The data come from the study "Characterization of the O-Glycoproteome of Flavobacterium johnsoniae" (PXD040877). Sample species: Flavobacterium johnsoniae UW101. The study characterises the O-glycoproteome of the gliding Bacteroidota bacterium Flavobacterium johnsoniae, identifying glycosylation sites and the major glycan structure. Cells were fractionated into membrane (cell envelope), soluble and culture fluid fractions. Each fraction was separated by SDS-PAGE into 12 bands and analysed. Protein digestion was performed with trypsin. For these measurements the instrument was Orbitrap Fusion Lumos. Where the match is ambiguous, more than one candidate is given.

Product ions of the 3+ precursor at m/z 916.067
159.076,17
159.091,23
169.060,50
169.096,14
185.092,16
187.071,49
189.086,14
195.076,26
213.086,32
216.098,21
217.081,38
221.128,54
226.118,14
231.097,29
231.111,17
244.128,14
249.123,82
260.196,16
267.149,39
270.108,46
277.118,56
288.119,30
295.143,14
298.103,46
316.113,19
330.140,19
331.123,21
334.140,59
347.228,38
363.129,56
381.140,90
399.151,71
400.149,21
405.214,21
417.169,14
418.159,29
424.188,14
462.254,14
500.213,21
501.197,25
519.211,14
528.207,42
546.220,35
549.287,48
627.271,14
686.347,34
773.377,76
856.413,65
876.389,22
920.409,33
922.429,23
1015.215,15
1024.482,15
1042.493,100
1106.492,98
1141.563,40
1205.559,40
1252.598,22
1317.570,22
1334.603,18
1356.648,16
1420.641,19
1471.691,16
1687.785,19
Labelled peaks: 260.196 -> y2, 347.228 -> y3, 462.254 -> y4, 549.287 -> y5, 686.347 -> y6, 773.377 -> y7, 920.409 -> y8, 1106.492 -> y9, 1205.559 -> y10, 1420.641 -> y12, 187.071 -> b2, 316.113 -> b3, 856.413 -> y8-CH4SO, 1042.493 -> y9-CH4SO, 1141.563 -> y10-CH4SO, 1356.648 -> y12-CH4SO, 169.060 -> b2-H2O, 298.103 -> b3-H2O, 399.151 -> b4-H2O, 546.220 -> b5-H2O, 159.076 -> a2, 288.119 -> a3, 226.118 -> int. GVS-H2O, 244.128 -> int. GVS, 330.140 -> int. NSQ, 331.123 -> int. SEN, 334.140 -> int. FEG, 418.159 -> int. SENS, 424.188 -> int. FFE, 159.091 -> Imm-W
Possible identities:
- EGETFFEGVSENSQVWM[Oxidation]SHSDSIK, 0.99
Mods: oxidation on M17
Calculated monoisotopic mass: 2745.1864 Da
Bond coverage: 12 of 23
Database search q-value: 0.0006
Residues the ladder does not order: E1-G2, T4-N12, S13-Q14, I23-K24